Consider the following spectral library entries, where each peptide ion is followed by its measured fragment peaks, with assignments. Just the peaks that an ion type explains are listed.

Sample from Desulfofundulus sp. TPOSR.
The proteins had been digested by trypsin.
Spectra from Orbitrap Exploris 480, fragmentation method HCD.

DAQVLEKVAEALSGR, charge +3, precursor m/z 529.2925
Masse 101.0713, Int. 61 (Imm-Q)
Masse 102.0557, Int. 15 (Imm-E)
Masse 159.0771, Int. 51 (a2)
Masse 175.1199, Int. 22 (y1)
Masse 187.0718, Int. 37 (b2)
Masse 315.1311, Int. 52 (b3)
Masse 319.1738, Int. 48 (y3)
Masse 414.2002, Int. 18 (b4)
Masse 432.2567, Int. 43 (y4)
Masse 465.7738, Int. 37 (y9 2+)
Masse 470.2990, Int. 18 (int. VLEK)
Masse 503.2944, Int. 62 (y5)
Masse 521.2851, Int. 20 (y10-H2O 2+)
Masse 533.2908, Int. 17 (b10-H2O 2+)
Masse 586.8381, Int. 37 (y11 2+)
Masse 632.3371, Int. 56 (y6)
Masse 636.3756, Int. 52 (y12 2+)
Masse 656.3265, Int. 14 (b6)
Masse 691.8881, Int. 29 (y13-NH3 2+)
Masse 703.3772, Int. 100 (y7)
Masse 802.4427, Int. 61 (y8)
Masse 930.5447, Int. 18 (y9)
Confidence: 0.99

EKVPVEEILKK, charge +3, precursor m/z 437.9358
Masse 102.0554, Int. 55 (a1)
Masse 129.1027, Int. 100 (y1-H2O)
Masse 130.0870, Int. 12 (y1-NH3)
Masse 147.1134, Int. 23 (y1)
Masse 169.1342, Int. 25 (int. VP-CO)
Masse 197.1287, Int. 14 (int. VP)
Masse 240.1351, Int. 33 (b2-H2O)
Masse 242.1873, Int. 18 (int. LK)
Masse 275.2086, Int. 23 (y2)
Masse 306.7099, Int. 10 (y5-H2O 2+)
Masse 326.1731, Int. 10 (int. PVE)
Masse 339.2041, Int. 40 (b3-H2O)
Masse 357.2148, Int. 26 (b3)
Masse 371.2316, Int. 24 (y6-H2O 2+)
Masse 372.1795, Int. 10 (int. EEI)
Masse 388.2929, Int. 26 (y3)
Masse 431.9329, Int. 22 (p-H2O 3+)
Masse 436.2568, Int. 37 (b4-H2O)
Masse 454.2698, Int. 16 (b4)
Masse 478.2972, Int. 73 (y8 2+)
Masse 501.3766, Int. 26 (y4)
Masse 527.8315, Int. 15 (y9 2+)
Masse 535.3262, Int. 27 (b5-H2O)
Masse 630.4203, Int. 38 (y5)
Masse 664.3676, Int. 11 (b6-H2O)
Masse 741.4521, Int. 26 (y6-H2O)
Masse 759.4631, Int. 55 (y6)
Masse 793.4142, Int. 10 (b7-H2O)
Masse 858.5330, Int. 16 (y7)
Confidence: 0.99

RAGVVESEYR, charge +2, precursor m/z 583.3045
Masse 102.0552, Int. 3 (Imm-E)
Masse 112.0873, Int. 5 (Imm-R-NH3)
Masse 136.0764, Int. 14 (Imm-Y)
Masse 157.1094, Int. 7 (y1-H2O)
Masse 158.0928, Int. 9 (y1-NH3)
Masse 175.1197, Int. 28 (y1)
Masse 321.1567, Int. 14 (y2-NH3)
Masse 338.1837, Int. 89 (y2)
Masse 384.2365, Int. 3 (b4)
Masse 483.3088, Int. 7 (b5)
Masse 554.2621, Int. 19 (y4)
Masse 574.3002, Int. 16 (p-H2O 2+)
Masse 574.7912, Int. 100 (p-NH3 2+)
Masse 595.3222, Int. 3 (b6-NH3)
Masse 612.3498, Int. 21 (b6)
Masse 681.3675, Int. 3 (b7-H2O)
Masse 683.3028, Int. 4 (y5)
Masse 699.3838, Int. 9 (b7)
Masse 782.3744, Int. 7 (y6)
Masse 800.4285, Int. 25 (a8)
Masse 810.4192, Int. 2 (b8-H2O)
Masse 811.4017, Int. 9 (b8-NH3)
Masse 828.4244, Int. 92 (b8)
Masse 938.4633, Int. 11 (y8)
Masse 963.4979, Int. 7 (a9)
Masse 991.4890, Int. 15 (b9)
Masse 1009.4994, Int. 27 (y9)
Confidence: 0.99